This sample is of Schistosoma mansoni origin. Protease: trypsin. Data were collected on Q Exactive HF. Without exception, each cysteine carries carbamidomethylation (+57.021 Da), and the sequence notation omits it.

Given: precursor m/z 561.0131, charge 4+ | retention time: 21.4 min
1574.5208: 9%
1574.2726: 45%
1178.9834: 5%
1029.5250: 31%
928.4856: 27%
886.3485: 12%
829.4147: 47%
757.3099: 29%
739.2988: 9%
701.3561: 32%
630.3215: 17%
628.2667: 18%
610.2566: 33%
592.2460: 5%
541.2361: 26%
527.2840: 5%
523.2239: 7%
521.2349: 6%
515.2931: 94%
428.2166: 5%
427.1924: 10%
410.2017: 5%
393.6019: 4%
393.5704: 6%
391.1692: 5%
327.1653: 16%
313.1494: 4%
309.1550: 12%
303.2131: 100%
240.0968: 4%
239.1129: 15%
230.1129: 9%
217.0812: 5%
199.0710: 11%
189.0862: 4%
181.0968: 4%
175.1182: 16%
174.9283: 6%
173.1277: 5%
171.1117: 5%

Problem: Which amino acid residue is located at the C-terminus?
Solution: Arginine, written R.

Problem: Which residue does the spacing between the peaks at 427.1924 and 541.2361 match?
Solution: The gap amounts to 114.0437; the matching residue is asparagine (N) at residue mass 114.0429.

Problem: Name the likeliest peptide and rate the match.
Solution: {"HTSTNSEEPTQTVQADPDKR": "99%"}

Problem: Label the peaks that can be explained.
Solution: 175.1182 [y1 +R], 303.2131 [y2 +K], 515.2931 [y4 +PD], 630.3215 [y5 +D], 701.3561 [y6 +A], 829.4147 [y7 +Q], 928.4856 [y8 +V], 1029.5250 [y9 +T], 239.1129 [b2 +HT], 427.1924 [b4 +ST], 541.2361 [b5 +N], 628.2667 [b6 +S], 757.3099 [b7 +E], 886.3485 [b8 +E], 523.2239 [b5-18], 610.2566 [b6-18], 739.2988 [b7-18], 189.0862 [int TS], 199.0710 [int SE-18], 217.0812 [int SE], 230.1129 [int TQ], 309.1550 [int PTQ-18], 327.1653 [int PTQ], 527.2840 [int PTQTV]